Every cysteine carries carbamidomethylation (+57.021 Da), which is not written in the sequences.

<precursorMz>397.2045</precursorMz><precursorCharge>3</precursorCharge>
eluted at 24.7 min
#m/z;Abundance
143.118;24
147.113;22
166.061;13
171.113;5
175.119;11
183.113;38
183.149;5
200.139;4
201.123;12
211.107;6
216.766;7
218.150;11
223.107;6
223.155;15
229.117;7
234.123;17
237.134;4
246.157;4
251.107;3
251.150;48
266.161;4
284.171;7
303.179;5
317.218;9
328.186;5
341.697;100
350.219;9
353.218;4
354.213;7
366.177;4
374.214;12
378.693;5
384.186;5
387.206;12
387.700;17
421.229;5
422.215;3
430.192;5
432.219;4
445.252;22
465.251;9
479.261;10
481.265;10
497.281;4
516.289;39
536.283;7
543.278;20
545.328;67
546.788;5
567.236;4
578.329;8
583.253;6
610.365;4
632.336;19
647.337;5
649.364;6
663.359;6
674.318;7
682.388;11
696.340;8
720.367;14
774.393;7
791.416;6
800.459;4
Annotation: 175.12: y1+ +R, 246.16: y2+ +A, 374.21: y3+ +Q, 445.25: y4+ +A, 516.29: y5+ +A, 430.19: b4+, 543.28: b5+ +L, 674.32: b6+ +M
Leading candidate: KEGDLMAAQAR (99%)
PTMs: none
Error: -0.4 ppm
Share of listed intensity explained: 15%
Backbone bonds with an ion: 7 of 10
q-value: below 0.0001
Protein: Prelamin-A/C (LMNA, A0AAA9SIS5)

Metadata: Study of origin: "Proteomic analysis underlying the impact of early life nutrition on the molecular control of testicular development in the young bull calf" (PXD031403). The sample under study is from Bos taurus. Testis tissue homogenized, digested with PreOmics iST kit; label-free DDA on Q Exactive HF-X with M-Class UPLC, C18 column, 85 min gradient. Conditions of this sample: material: testes parenchyma. The protease here was trypsin. The fragments were produced by HCD.